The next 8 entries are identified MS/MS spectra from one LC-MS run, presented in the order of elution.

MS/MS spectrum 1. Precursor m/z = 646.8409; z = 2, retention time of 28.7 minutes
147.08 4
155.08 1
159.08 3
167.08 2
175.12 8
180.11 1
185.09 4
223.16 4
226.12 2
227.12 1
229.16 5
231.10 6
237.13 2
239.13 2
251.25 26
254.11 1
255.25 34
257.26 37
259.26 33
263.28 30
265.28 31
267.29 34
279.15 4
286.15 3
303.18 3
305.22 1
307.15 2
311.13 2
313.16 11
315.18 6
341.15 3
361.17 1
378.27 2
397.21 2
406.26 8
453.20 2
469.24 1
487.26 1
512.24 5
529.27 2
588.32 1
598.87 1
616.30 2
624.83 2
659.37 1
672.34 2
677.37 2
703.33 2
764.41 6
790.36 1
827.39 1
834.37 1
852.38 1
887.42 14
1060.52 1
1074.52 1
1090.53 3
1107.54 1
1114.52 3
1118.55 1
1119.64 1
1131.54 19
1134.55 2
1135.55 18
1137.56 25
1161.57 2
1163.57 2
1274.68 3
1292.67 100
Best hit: (+304.21)-TPSSSPEQR
Confidence: fairly confident, 90%
Close rivals: none
Mass error: -1.6 ppm | Protein's organism: Cricetulus griseus | Neutral mass: 1291.667 Da
Interpreted peaks:
y1 175.12
y2-NH3 286.15
y2 303.18
a1 378.27
b1 406.26
y4-NH3 512.24
y4 529.27
y5 616.30
b4-H2O 659.37
b4 677.37
y6 703.33
b5 764.41
y7 790.36
y8 887.42
b8 1118.55
precursor 1292.67

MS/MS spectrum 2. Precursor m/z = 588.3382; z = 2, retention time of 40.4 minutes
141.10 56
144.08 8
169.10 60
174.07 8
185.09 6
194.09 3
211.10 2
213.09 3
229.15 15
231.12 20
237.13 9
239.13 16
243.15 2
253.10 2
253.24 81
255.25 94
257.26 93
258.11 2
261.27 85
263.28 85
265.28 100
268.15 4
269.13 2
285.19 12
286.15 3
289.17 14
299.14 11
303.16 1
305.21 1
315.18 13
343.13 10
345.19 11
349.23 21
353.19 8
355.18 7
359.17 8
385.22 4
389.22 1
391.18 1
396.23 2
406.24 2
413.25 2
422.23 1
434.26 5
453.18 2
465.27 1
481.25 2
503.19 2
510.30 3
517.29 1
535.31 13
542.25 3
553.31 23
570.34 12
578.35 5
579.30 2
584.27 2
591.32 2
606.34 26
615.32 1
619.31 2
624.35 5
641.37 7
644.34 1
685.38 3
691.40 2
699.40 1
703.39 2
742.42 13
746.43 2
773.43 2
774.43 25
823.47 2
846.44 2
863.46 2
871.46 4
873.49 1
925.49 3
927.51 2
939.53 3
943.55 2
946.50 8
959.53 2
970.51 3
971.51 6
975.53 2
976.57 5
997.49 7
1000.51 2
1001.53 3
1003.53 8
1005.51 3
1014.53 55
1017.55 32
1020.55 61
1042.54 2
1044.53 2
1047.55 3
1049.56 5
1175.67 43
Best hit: (+304.21)-ETAPAVQR
Confidence: fairly confident, 90%
Close rivals: none
Mass error: -1.0 ppm | Neutral mass: 1174.662 Da
Interpreted peaks:
y2-NH3 286.15
intact tag 305.21
y3-NH3 385.22
b1 434.26
b2-H2O 517.29
b2 535.31
y5-NH3 553.31
y5 570.34
a3 578.35
b3 606.34
y6-NH3 624.35
y6 641.37
b4-H2O 685.38
b4 703.39
y7 742.42
a5 746.43
b5 774.43
b6 873.49
precursor 1175.67

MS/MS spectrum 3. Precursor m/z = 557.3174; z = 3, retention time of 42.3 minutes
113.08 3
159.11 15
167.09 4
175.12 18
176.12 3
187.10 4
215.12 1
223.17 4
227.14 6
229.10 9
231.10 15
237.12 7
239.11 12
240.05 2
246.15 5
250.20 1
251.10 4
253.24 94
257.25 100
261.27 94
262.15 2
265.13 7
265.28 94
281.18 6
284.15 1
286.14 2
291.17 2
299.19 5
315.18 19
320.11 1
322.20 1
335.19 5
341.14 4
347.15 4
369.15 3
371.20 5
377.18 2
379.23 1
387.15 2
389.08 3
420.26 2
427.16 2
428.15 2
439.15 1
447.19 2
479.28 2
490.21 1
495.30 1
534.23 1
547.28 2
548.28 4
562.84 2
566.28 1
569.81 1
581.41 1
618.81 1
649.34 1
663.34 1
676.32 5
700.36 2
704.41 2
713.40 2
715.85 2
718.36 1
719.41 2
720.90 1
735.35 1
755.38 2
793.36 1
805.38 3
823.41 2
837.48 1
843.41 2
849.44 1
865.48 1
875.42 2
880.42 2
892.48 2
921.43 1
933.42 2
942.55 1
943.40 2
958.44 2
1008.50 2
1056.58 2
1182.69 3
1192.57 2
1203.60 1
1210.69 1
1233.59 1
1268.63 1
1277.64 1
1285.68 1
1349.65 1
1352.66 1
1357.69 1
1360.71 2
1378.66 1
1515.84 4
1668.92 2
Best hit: (+304.21)-K(+304.21)QEESVDAR
Confidence: fairly confident, 90%
Close rivals: none
Mass error: +0.7 ppm | Neutral mass: 1668.930 Da
Interpreted peaks:
y1 175.12
y2 246.15
y5 547.28
y6 676.32
y8 933.42
a5 1182.69
b5 1210.69

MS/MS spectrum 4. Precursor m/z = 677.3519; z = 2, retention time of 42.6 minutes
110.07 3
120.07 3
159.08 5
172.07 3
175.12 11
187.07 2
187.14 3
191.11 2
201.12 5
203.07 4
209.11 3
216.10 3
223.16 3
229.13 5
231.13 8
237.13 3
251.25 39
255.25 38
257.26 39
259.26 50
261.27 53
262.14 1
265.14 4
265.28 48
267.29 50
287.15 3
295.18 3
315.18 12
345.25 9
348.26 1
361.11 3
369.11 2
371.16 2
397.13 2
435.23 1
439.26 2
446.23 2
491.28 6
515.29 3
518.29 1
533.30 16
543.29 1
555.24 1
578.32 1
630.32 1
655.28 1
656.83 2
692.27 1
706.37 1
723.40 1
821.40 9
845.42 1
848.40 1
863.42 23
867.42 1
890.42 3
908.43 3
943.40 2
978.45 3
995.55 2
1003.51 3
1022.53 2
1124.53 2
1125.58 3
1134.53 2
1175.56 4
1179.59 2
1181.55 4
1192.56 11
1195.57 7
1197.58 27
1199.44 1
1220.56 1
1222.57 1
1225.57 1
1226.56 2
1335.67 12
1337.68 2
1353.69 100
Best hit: (+304.21)-ADSQDSLASR
Confidence: fairly confident, 90%
Close rivals: none
Mass error: +2.6 ppm | Neutral mass: 1352.689 Da
Interpreted peaks:
y1 175.12
y3-H2O 315.18
a1 348.26
b2 491.28
y5-H2O 515.29
y5 533.30
b3 578.32
y6-H2O 630.32
b4 706.37
b5 821.40
y8-H2O 845.42
y8 863.42
b6-H2O 890.42
b6 908.43
y9 978.45
b7-H2O 1003.51
b9 1179.59
precursor 1353.69

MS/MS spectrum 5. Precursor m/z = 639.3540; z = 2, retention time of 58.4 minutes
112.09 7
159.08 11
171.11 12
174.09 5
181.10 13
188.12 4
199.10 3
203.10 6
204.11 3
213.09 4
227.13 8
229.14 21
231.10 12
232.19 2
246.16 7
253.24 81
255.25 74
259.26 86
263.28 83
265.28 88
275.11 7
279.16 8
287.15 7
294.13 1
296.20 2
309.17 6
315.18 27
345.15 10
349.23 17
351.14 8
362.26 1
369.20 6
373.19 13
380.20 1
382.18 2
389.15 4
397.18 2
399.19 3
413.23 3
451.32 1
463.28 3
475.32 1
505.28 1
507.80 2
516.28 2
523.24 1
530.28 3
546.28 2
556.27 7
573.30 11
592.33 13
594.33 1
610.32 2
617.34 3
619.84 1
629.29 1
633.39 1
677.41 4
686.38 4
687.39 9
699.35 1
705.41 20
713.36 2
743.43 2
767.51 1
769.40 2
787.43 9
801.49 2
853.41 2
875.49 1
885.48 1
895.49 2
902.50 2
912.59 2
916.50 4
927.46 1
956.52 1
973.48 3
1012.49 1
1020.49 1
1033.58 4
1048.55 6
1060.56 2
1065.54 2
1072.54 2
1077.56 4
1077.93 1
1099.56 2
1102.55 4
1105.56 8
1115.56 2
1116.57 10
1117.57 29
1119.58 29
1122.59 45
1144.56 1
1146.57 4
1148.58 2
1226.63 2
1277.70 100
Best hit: (+304.21)-GETLPTEAR
Confidence: fairly confident, 90%
Close rivals: none
Mass error: -1.0 ppm | Protein's organism: Cricetulus griseus | Neutral mass: 1276.693 Da
Interpreted peaks:
y2 246.16
y5²⁺ 287.15
a2 463.28
y5-NH3 556.27
y5 573.30
b3 592.33
a4 677.41
y6 686.38
b4-H2O 687.39
b4 705.41
y7 787.43
precursor 1277.70

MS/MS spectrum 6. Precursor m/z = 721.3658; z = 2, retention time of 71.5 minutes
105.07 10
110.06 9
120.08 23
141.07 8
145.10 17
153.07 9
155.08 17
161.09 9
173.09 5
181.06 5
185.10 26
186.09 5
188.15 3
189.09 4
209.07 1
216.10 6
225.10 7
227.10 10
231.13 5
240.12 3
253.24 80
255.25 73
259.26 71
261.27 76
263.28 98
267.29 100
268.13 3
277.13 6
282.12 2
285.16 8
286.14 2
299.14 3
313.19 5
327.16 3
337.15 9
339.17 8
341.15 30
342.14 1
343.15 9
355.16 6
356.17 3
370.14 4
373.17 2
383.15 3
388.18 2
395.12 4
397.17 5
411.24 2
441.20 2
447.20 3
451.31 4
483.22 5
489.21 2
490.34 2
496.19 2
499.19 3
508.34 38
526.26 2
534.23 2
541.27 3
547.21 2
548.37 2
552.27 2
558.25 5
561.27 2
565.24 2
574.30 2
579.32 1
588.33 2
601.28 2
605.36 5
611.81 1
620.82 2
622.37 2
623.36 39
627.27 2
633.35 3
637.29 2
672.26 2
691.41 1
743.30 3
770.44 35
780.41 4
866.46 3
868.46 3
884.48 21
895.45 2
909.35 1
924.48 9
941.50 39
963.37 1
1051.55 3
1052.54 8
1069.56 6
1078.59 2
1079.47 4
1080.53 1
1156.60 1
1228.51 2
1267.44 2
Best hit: (+42.01)-AATSQGNFDGK(+304.21)
Confidence: confident, 99%
Close rivals: none
Mass error: +0.1 ppm | Protein's organism: Cricetulus griseus | Neutral mass: 1440.717 Da
Interpreted peaks:
Imm-F 120.08
b2 185.10
b3-H2O 268.13
b3 286.14
b4-H2O 355.16
b4 373.17
int(QGNF) 447.20
y1 451.31
b5-H2O 483.22
y2 508.34
b6 558.25
y3-H2O 605.36
y9-NH3²⁺ 620.82
y3 623.36
y4 770.44
y5-H2O 866.46
y5 884.48
y6-NH3 924.48
y6 941.50
y7-H2O 1051.55
y7-NH3 1052.54
y7 1069.56
y8 1156.60

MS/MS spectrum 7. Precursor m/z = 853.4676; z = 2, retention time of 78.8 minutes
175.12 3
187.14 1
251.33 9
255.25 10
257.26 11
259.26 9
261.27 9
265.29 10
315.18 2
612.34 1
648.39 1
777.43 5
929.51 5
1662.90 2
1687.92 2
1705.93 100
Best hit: (+304.21)-ETLEPPASTVTTR
Confidence: fairly confident, 90%
Close rivals: none
Mass error: -0.7 ppm | Protein's organism: Cricetulus griseus | Neutral mass: 1704.921 Da
Interpreted peaks:
y1 175.12
b3 648.39
b4 777.43
y9 929.51
precursor 1705.93

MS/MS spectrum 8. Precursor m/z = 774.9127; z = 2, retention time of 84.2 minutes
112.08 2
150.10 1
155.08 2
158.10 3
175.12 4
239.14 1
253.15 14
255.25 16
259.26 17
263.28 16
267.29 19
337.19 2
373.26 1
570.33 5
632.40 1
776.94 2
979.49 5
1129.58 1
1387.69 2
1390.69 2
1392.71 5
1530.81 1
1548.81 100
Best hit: (+304.21)-DTETLDLGGPAR
Confidence: fairly confident, 90%
Close rivals: none
Mass error: -0.5 ppm | Neutral mass: 1547.811 Da
Interpreted peaks:
y1 175.12
y6 570.33
b6 979.49
y11 1129.58
precursor 1548.81

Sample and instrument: The biological source of the sample is Cricetulus griseus. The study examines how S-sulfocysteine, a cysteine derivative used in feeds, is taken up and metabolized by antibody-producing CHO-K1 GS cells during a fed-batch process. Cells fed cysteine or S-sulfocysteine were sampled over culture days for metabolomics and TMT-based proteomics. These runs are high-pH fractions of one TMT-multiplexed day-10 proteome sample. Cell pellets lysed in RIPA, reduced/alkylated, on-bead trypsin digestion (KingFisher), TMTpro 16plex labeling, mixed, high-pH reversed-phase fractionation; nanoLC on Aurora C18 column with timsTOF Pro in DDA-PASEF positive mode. Sample conditions: run type: fraction series; strain: CHO-K1 GS; material: cells; extract: tryptic peptides, high pH reversed-phase fraction; fraction: fraction 1. The proteins had been digested by trypsin. Measured on timsTOF Pro.